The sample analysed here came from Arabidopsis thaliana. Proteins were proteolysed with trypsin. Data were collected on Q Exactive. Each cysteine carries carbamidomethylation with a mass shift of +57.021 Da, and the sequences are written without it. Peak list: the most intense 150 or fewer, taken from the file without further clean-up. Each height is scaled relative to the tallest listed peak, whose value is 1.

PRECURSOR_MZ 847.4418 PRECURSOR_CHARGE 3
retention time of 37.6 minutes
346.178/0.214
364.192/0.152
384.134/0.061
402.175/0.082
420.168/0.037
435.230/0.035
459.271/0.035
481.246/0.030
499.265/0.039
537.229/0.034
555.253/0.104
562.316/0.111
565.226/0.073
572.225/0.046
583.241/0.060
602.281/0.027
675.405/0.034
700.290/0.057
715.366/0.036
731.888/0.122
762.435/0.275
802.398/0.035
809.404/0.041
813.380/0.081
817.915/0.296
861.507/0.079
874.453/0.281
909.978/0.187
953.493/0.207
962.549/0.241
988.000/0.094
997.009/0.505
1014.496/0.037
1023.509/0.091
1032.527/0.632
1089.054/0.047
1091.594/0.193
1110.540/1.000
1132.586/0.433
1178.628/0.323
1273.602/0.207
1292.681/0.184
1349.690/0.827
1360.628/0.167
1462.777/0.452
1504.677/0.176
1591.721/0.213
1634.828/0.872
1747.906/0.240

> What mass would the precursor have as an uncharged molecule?
The calculation (m/z − 1.00728) × 3 returns 2539.304 Da.

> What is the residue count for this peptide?
Length: 24 residues.

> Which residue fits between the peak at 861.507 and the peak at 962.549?
Observed difference: 101.042. Matching residue: threonine (T). Residue mass: 101.048.

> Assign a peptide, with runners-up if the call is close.
LYSIASSALGDLGNSETVSLCVKR [confident, 99%]

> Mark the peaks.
[(346.178, "b3-H2O"), (364.192, "b3"), (562.316, "y4"), (675.405, "y5"), (731.888, "y13²⁺"), (762.435, "y6"), (809.404, "y15-NH3²⁺"), (817.915, "y15²⁺"), (861.507, "y7"), (874.453, "y16²⁺"), (909.978, "y17²⁺"), (953.493, "y18²⁺"), (962.549, "y8"), (988.000, "y19-H2O²⁺"), (997.009, "y19²⁺"), (1032.527, "y20²⁺"), (1091.594, "y9"), (1132.586, "y22²⁺"), (1178.628, "y10"), (1292.681, "y11"), (1349.690, "y12"), (1462.777, "y13"), (1634.828, "y15"), (1747.906, "y16")]

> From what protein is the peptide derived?
Ferredoxin--NADP reductase, leaf isozyme 2, chloroplastic (LFNR2, Q8W493), residues 149 to 172; it is shared, with other genes numbering 2.

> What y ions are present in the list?
y4, y5, y6, y7, y8, y9, y10, y11, y12, y13, y15, y16, y17, y18, y19, y20 and y22.